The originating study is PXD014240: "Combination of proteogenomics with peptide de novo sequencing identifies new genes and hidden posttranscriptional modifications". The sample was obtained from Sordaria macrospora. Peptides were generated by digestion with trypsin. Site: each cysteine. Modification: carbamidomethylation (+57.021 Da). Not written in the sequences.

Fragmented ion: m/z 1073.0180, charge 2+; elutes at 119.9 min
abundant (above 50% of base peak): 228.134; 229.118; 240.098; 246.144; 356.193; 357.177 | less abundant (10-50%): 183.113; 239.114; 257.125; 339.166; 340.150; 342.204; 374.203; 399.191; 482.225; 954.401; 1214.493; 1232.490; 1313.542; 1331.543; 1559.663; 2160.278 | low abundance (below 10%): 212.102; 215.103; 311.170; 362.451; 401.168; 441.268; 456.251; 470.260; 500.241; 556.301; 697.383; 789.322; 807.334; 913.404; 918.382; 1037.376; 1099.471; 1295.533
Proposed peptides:
#1 VDTTTSDSFYDVVELVQQV, probability 90%
Modified residues: none | Calculated mass: 2144.0161 Da | Intensity explained: 73% | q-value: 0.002 | Species: Sordaria macrospora | Measured neutral mass: 2144.021 Da | Peptide ends: one end was not made by the enzyme | Residues whose order the peaks leave open: V1-D2, T3-S8, Y10-D11, V13-E14, L15-V16, Q18-V19
Ions assigned: y2 246.144 | y3 374.203 | b2 215.103 | b8 807.334 | b9 954.401 | b11 1232.490 | b12 1331.543 | b14 1559.663 | y2-H2O 228.134 | y2-NH3 229.118 | y3-H2O 356.193 | y3-NH3 357.177 | y4-NH3 456.251 | y6-H2O 697.383 | b4-H2O 399.191 | b5-H2O 500.241 | b8-H2O 789.322 | b10-H2O 1099.471 | b11-H2O 1214.493 | b12-H2O 1313.542 | internal QQ 257.125 | internal VEL 342.204 | internal VVEL 441.268 | internal ELVQ 470.260